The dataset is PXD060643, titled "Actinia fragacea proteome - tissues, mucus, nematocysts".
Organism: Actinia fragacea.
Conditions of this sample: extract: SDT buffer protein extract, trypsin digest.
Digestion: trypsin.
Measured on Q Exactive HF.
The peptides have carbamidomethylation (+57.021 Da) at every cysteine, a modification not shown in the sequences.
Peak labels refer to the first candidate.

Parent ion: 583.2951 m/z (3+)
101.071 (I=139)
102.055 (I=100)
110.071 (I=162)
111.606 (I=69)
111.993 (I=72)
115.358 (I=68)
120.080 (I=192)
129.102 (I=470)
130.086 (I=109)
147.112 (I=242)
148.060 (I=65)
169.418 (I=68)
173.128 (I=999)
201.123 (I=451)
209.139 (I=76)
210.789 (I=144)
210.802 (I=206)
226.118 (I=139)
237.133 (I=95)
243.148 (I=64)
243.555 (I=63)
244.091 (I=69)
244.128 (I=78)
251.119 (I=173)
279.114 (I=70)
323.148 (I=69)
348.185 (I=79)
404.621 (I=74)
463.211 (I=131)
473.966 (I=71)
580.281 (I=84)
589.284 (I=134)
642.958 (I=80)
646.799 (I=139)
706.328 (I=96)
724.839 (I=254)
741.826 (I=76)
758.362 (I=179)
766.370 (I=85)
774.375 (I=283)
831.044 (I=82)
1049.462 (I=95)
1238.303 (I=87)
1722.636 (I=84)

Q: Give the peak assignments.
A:
147.112 y1
348.185 y3
463.211 y4
706.328 y6
1049.462 y9
589.284 y10^2
646.799 y11^2
724.839 y13^2
774.375 y14^2
201.123 b2
129.102 y1-18
130.086 y1-17
244.128 y2-17
580.281 y10-18^2
173.128 a2
102.055 immonium E

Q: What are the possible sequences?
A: {"SLVGVDKDVEDKDSNK": "99%"}

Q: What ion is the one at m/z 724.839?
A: That peak, m/z 724.839, is y13^2: the last 13 residues (GVDKDVEDKDSNK), charge 2+.

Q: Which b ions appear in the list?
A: b2.